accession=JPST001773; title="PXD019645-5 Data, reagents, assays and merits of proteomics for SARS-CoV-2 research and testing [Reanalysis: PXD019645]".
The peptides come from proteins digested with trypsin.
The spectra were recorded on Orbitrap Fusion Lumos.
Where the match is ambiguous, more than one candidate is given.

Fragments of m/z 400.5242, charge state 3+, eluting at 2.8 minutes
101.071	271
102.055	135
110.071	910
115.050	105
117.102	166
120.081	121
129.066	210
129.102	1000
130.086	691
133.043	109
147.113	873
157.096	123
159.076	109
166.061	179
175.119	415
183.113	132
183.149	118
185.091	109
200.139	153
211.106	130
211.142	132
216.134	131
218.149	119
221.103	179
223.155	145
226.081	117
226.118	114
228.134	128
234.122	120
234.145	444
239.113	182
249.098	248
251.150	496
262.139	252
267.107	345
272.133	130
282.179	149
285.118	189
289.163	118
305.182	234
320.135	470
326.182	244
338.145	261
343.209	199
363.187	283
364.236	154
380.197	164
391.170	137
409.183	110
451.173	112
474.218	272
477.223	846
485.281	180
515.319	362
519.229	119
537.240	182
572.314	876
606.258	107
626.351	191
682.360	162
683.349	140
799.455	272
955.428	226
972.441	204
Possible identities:
1. EAHAQSVGMNR [0.95]
Chemical formula: C47H78N18O17S
Calculated monoisotopic mass: 1198.5513 Da
Precursor error: -0.4 ppm
Peak annotations: immonium Q at 101.071, a(1)+ at 102.055, immonium H at 110.071, y(1)+ at 175.119, y(4)++ at 239.113, y(2)-NH3+ at 272.133, y(2)+ at 289.163, b(3)-H2O+ at 320.135, b(3)+ at 338.145, b(4)-H2O+ at 391.170, b(4)+ at 409.183, y(4)+ at 477.223, b(5)-H2O+ at 519.229, b(5)+ at 537.240, b(6)-H2O+ at 606.258